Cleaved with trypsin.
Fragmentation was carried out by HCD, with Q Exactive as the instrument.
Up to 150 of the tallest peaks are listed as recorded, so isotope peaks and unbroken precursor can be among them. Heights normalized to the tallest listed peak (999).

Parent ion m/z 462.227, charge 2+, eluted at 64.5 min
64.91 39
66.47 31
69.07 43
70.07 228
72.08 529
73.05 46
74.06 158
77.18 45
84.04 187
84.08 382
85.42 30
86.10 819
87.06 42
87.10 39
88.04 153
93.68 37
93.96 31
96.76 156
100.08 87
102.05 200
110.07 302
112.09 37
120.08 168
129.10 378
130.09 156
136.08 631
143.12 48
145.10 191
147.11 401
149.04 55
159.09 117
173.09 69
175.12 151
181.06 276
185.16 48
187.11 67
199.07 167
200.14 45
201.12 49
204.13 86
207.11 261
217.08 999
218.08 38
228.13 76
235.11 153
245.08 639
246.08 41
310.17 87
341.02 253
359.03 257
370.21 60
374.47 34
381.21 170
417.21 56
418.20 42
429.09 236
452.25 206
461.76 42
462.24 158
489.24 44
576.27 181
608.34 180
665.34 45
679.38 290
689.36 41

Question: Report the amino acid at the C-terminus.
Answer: K (lysine).

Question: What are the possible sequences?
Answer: DEAGVAAYK (0.99)

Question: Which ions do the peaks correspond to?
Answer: 72.08 imm(V), 84.04 imm(E-H2O), 84.08 imm(K-NH3), 88.04 a1, 102.05 imm(E), 129.10 y1-H2O, 130.09 y1-NH3, 136.08 imm(Y), 147.11 y1, 207.11 internal AY-CO, 217.08 a2, 218.08 a2 13C, 228.13 internal AGV, 235.11 internal AY, 245.08 b2, 246.08 b2 13C, 310.17 y2, 381.21 y3, 452.25 y4, 608.34 y6, 679.38 y7